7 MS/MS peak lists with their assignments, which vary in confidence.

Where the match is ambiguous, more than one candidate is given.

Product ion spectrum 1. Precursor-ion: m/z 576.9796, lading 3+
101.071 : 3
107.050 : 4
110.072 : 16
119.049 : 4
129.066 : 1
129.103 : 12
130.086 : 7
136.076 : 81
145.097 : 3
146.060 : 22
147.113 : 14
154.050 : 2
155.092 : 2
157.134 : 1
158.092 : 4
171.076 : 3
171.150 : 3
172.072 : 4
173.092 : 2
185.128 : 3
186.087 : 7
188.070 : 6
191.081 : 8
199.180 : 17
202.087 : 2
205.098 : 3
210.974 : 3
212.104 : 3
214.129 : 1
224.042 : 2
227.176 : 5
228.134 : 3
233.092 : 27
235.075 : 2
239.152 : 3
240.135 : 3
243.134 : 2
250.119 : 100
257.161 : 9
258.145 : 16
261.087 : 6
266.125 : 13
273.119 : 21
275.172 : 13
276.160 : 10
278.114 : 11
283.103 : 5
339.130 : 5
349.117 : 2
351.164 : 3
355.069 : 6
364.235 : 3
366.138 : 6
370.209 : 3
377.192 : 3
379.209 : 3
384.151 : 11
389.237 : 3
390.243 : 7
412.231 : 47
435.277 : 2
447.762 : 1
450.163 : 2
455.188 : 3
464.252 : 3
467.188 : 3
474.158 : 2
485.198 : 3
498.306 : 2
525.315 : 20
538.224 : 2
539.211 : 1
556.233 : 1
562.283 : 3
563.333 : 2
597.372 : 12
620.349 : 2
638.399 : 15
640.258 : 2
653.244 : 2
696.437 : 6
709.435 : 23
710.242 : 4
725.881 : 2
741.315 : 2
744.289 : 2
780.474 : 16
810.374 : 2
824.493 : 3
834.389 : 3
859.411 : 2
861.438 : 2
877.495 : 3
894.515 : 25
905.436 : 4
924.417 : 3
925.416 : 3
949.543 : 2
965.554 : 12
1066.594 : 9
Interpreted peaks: nothing assigned
Suggested sequence: not identified

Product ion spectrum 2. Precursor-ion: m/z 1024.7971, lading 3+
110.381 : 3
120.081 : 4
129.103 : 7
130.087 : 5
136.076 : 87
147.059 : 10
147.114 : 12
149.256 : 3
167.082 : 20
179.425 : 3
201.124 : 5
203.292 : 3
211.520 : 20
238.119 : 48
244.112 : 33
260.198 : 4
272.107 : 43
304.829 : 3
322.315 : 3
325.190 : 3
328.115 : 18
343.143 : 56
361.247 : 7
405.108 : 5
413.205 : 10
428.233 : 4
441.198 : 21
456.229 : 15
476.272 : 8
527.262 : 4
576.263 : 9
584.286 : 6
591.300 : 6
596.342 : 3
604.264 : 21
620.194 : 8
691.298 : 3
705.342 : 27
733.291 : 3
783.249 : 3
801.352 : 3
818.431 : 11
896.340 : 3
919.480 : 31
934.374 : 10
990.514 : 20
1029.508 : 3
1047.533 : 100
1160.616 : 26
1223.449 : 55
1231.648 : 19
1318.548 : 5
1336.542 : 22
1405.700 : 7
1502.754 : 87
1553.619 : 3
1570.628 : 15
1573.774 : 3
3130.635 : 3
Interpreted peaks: 147.114 -> y1 | 260.198 -> y2 | 361.247 -> y3 | 476.272 -> y4 | 591.300 -> y5 | 705.342 -> y6 | 818.431 -> y7 | 919.480 -> y8 | 990.514 -> y9 | 1047.533 -> y10 | 1160.616 -> y11 | 1231.648 -> y12 | 1405.700 -> y13 | 1502.754 -> y14 | 1573.774 -> y15 | 328.115 -> b3 | 441.198 -> b4 | 604.264 -> b5 | 691.298 -> b6 | 934.374 -> b8 | 1223.449 -> b10 | 1336.542 -> b11 | 1570.628 -> b13 | 129.103 -> y1-H2O | 130.087 -> y1-NH3 | 1029.508 -> y10-H2O | 801.352 -> b7-H2O | 1318.548 -> b11-H2O | 1553.619 -> b13-NH3 | 413.205 -> a4 | 576.263 -> a5 | 244.112 -> internal PC[+71.0371]-CO | 272.107 -> internal PC[+71.0371] | 343.143 -> internal APC[+71.0371] | 405.108 -> internal DC[+71.0371]D | 456.229 -> internal PC[+71.0371]AL | 584.286 -> internal PC[+71.0371]ALGA | 136.076 -> imm(Y)
Suggested sequence: PDDIYSQDC[+71.0371]DIYAPC[+71.0371]ALGATINDDTIK - probable

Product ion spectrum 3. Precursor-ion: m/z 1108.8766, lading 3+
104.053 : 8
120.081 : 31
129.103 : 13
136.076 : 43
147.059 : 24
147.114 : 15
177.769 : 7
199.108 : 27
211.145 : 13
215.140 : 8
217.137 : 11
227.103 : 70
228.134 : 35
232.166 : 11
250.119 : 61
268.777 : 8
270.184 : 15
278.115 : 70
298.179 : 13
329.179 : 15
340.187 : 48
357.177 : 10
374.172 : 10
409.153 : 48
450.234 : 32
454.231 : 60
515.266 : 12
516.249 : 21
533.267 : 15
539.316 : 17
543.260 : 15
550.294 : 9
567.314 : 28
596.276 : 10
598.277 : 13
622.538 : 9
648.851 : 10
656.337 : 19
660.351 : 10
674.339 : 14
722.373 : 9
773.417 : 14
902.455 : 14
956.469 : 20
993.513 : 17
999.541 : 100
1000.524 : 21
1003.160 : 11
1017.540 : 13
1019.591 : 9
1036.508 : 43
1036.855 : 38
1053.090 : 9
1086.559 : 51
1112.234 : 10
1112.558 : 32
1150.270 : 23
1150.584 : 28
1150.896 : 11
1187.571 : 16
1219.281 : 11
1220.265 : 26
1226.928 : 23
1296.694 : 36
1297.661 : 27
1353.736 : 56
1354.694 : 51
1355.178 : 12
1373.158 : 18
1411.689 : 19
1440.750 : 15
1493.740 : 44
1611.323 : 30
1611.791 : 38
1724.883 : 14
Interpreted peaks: 147.114 -> y1 | 660.351 -> y6 | 999.541 -> y9 | 1086.559 -> y10 | 1296.694 -> y12 | 648.851 -> y12++ | 1353.736 -> y13 | 1440.750 -> y14 | 1611.791 -> y16 | 1724.883 -> y17 | 674.339 -> b6 | 773.417 -> b7 | 993.513 -> b9 | 129.103 -> y1-H2O | 543.260 -> b5-H2O | 656.337 -> b6-H2O | 215.140 -> a2 | 340.187 -> internal PEI | 120.081 -> imm(F) | 136.076 -> imm(Y)
Suggested sequence: ELGFNLVGYGC[+71.0371]TTC[+71.0371]IGNSGPLSPEIE[+14.0157]EAVAK - outside chance; ELGFNLVGYGC[+71.0371]TTC[+71.0371]IGNSGPLSPEIEE[+14.0157]AVAK - outside chance
Positional isomers that this scan does not fully resolve.

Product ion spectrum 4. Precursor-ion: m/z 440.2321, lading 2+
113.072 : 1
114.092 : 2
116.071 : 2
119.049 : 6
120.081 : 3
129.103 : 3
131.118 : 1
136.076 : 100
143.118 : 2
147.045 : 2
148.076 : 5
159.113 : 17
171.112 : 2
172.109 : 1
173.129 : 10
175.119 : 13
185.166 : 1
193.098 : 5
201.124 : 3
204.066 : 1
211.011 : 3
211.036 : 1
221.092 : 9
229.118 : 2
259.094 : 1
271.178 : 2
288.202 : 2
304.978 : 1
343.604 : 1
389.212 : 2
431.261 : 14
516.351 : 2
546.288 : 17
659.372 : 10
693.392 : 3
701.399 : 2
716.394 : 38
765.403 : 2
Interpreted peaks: 175.119 -> y1 | 288.202 -> y2 | 431.261 -> y3 | 546.288 -> y4 | 659.372 -> y5 | 716.394 -> y6 | 221.092 -> b2 | 271.178 -> y2-NH3 | 193.098 -> a2 | 143.118 -> internal GL-CO | 171.112 -> internal GL | 201.124 -> internal LD-CO | 229.118 -> internal LD | 259.094 -> internal DE(+14.02) | 136.076 -> imm(Y)
Suggested sequence: YGLDE(+14.02)LR - probable

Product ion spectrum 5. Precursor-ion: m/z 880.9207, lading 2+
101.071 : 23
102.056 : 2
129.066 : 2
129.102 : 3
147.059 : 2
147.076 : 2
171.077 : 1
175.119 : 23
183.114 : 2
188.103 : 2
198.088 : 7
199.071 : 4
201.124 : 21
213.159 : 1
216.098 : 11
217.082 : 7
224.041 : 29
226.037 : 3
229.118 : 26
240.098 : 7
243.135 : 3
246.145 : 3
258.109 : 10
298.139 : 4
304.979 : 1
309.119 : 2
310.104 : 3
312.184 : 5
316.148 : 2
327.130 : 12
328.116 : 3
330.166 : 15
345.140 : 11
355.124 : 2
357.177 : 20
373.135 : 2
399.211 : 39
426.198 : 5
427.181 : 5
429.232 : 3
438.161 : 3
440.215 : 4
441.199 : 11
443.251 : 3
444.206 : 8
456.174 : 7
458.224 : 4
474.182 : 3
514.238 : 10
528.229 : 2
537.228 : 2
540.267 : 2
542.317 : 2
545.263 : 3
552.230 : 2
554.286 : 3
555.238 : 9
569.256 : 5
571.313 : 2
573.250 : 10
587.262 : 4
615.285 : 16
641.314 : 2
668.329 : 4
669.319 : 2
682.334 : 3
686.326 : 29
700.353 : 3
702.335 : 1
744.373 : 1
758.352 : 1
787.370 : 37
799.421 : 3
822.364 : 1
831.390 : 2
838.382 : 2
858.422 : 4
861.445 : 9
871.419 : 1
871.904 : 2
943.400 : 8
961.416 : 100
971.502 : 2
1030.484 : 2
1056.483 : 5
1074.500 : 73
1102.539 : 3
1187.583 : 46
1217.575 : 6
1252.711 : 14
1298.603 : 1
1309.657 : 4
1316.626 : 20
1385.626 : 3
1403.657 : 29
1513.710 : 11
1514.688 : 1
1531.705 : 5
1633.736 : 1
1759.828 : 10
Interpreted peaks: 175.119 -> y1 | 399.211 -> y3 | 514.238 -> y4 | 615.285 -> y5 | 787.370 -> y7 | 961.416 -> y8 | 1187.583 -> y10 | 1316.626 -> y11 | 1403.657 -> y12 | 702.335 -> y12++ | 1531.705 -> y13 | 229.118 -> b2 | 357.177 -> b3 | 444.206 -> b4 | 573.250 -> b5 | 799.421 -> b7 | 943.400 -> y8-H2O | 1513.710 -> y13-H2O | 1514.688 -> y13-NH3 | 822.364 -> y14-NH3++ | 426.198 -> b4-H2O | 427.181 -> b4-NH3 | 555.238 -> b5-H2O | 668.329 -> b6-H2O | 201.124 -> a2 | 871.419 -> prec-H2O++ | 871.904 -> prec-NH3++ | 1759.828 -> prec | 188.103 -> internal QS-CO | 198.088 -> internal QS-H2O | 199.071 -> internal SE-H2O | 216.098 -> internal QS | 217.082 -> internal SE | 240.098 -> internal EQ-H2O | 243.135 -> internal EL | 258.109 -> internal EQ | 327.130 -> internal EQS-H2O | 330.166 -> internal SEL | 345.140 -> internal EQS | 443.251 -> internal SELL | 458.224 -> internal QSEL | 474.182 -> internal EQSE | 101.071 -> imm(Q) | 102.056 -> imm(E)
Suggested sequence: VEQSELLC[+71.0371]TATDSHR via the M+1 peak - probable

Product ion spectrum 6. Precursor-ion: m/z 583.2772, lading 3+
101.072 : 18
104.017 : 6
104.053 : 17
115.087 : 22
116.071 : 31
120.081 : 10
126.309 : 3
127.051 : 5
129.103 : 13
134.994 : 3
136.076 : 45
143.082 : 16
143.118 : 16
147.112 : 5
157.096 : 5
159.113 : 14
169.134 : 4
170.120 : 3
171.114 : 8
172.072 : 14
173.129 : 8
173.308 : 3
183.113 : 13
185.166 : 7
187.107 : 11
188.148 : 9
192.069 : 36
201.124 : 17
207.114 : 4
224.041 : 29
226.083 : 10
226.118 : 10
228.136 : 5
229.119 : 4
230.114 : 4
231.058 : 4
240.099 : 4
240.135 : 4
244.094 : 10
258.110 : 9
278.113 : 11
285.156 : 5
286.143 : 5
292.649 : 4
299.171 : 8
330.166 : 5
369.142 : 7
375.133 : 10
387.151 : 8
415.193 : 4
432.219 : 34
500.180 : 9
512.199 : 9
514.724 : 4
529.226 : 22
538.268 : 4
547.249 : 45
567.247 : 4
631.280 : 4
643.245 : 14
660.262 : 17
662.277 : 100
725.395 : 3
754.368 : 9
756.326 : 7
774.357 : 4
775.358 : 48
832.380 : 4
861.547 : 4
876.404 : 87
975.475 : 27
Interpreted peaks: 432.219 -> y3 | 547.249 -> y4 | 662.277 -> y5 | 775.358 -> y6 | 876.404 -> y7 | 975.475 -> y8 | 143.082 -> b2 | 286.143 -> b3 | 529.226 -> b5 | 660.262 -> b6 | 415.193 -> y3-NH3 | 512.199 -> b5-NH3 | 643.245 -> b6-NH3 | 756.326 -> b7-NH3 | 115.087 -> a2 | 173.129 -> internal VT-CO | 183.113 -> internal VT-H2O | 201.124 -> internal VT | 226.083 -> internal NE-H2O | 229.119 -> internal LD | 230.114 -> internal E(+14.02)N-CO | 240.099 -> internal E(+14.02)N-H2O | 244.094 -> internal NE | 258.110 -> internal E(+14.02)N | 330.166 -> internal TLD | 369.142 -> internal E(+14.02)NE-H2O | 375.133 -> internal NEM | 387.151 -> internal E(+14.02)NE | 101.072 -> imm(Q) | 104.053 -> imm(M)
Suggested sequence: AAE(+14.02)NEMIVTLDDQER - uncertain; AAENE(+14.02)MIVTLDDQER - uncertain
Positional isomers that this scan does not fully resolve.

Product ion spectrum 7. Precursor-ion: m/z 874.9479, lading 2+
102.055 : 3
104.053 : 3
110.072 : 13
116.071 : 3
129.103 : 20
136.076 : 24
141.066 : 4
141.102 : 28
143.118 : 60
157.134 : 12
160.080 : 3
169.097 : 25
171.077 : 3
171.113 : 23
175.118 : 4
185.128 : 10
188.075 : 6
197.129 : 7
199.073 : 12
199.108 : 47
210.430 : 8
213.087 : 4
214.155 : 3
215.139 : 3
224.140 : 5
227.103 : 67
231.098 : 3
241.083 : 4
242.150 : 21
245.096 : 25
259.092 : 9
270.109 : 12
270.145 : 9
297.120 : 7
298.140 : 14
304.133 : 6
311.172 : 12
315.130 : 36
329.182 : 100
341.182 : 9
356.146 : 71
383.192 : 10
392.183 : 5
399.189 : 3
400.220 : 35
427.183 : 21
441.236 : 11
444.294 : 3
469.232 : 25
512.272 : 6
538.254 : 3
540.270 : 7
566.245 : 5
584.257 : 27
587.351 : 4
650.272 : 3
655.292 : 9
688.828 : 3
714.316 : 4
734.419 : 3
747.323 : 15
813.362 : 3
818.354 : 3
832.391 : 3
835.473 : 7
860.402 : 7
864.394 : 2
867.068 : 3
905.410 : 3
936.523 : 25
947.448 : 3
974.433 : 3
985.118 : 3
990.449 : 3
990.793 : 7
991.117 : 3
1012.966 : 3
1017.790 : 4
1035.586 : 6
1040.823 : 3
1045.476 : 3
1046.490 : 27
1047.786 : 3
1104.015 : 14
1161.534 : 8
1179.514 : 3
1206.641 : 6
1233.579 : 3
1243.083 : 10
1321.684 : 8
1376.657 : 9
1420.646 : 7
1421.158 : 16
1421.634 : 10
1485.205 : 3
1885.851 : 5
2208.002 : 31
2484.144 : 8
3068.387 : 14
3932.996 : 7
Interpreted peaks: 175.118 -> y1 | 444.294 -> y4 | 587.351 -> y5 | 734.419 -> y6 | 835.473 -> y7 | 936.523 -> y8 | 1035.586 -> y9 | 1206.641 -> y11 | 1321.684 -> y12 | 185.128 -> b2 | 714.316 -> b7 | 813.362 -> b8 | 1376.657 -> b13 | 157.134 -> a2 | 102.055 -> imm(E)
Suggested sequence: AINEDGNVTTFE(+14.02)AVVR - uncertain

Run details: The sample comes from Bacillus subtilis subsp. subtilis str. 168. The protease used was trypsin. What were the spectra measured on? Q Exactive.